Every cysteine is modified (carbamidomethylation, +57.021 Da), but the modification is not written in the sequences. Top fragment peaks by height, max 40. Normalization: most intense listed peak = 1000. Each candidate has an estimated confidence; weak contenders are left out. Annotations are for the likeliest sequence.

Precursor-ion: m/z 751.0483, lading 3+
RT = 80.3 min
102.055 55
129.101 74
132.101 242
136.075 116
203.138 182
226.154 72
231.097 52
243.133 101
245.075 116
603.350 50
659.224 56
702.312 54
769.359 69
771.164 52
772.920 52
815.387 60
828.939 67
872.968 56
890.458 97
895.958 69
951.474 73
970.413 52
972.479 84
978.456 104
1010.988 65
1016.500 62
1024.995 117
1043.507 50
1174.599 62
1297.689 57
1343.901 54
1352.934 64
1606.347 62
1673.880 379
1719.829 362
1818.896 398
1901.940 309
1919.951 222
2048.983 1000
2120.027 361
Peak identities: {"imm. E": 102.06, "y1": 132.10, "imm. Y": 136.08, "y2": 203.14, "int. PK": 226.15, "int. TE": 231.10, "b2": 245.08, "int. PKTLY": 603.35, "b6": 702.31, "b7": 815.39, "y8": 890.46, "b17-18^2": 951.47, "b8": 978.46, "b18^2": 1025.00, "y11": 1174.60, "b15": 1719.83, "b16": 1818.90, "b17-18": 1901.94, "b17": 1919.95, "b18": 2048.98, "b19": 2120.03}
Call: DEMPKTLYVGNLSRDVTEAL
ID confidence: 0.99
PTMs: none
Elemental formula: C97H159N25O34S
Bond coverage: 11 of 19
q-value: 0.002
Source protein: Cytotoxic granule associated RNA binding protein TIA1 (TIA1, P31483)

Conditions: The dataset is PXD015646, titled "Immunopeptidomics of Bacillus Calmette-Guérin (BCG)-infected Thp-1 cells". Conditions of this sample: organism: Homo sapiens infected with Mycobacterium bovis BCG; strain: THP-1; material: macrophage-like cells (PMA-differentiated); treatment: infection with BCG-GFP; extract: HLA class I-bound peptides (W6/32 immunoprecipitation); fraction: pooled even HPLC fractions. Digestion: none; peptides measured without protease treatment. The measurements were made on Orbitrap Fusion Lumos.